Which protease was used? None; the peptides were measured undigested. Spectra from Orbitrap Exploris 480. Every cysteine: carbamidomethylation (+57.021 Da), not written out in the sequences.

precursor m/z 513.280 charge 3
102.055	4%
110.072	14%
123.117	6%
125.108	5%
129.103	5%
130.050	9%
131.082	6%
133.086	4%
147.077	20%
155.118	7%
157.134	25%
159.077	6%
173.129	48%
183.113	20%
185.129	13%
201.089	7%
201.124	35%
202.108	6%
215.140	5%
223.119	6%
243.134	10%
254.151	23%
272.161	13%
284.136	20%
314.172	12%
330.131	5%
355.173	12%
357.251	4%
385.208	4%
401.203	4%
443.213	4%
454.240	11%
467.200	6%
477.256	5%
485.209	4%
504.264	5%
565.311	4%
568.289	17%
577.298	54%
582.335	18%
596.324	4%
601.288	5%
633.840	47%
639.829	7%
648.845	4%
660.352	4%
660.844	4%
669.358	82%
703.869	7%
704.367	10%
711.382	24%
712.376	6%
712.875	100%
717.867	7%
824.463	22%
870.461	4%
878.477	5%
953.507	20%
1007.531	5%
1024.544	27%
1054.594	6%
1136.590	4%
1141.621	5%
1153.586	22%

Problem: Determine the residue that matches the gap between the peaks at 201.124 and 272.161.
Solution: The residue mass of alanine (A) is 71.037, which matches the gap of 71.037.

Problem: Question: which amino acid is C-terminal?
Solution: It is glutamine (Q).

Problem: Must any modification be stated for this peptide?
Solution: The answer is no.

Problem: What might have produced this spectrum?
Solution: LSAIEAELEKVAHQ - high

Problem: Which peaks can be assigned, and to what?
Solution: 102.06 imm E, 110.07 imm H, 130.05 y1-NH3, 131.08 int SA-CO, 147.08 y1, 157.13 int AI-CO, 159.08 int SA, 173.13 a2, 183.11 b2-H2O, 185.13 int AI, 201.09 int EA, 201.12 b2, 215.14 int IE-CO, 243.13 int IE, 254.15 b3-H2O, 272.16 b3, 284.14 y2, 314.17 int AIE, 330.13 int EAE, 355.17 y3, 385.21 int AIEA, 401.20 int SAIE, 443.21 int IEAE, 454.24 y4, 477.26 y8²⁺, 504.26 y9-NH3²⁺, 565.31 y5-NH3, 568.29 y10-H2O²⁺, 577.30 y10²⁺, 582.34 y5, 633.84 y11²⁺, 660.35 y12-H2O²⁺, 660.84 y12-NH3²⁺, 669.36 y12²⁺, 703.87 y13-H2O²⁺, 704.37 y13-NH3²⁺, 711.38 y6, 712.88 y13²⁺, 824.46 y7, 953.51 y8, 1024.54 y9, 1153.59 y10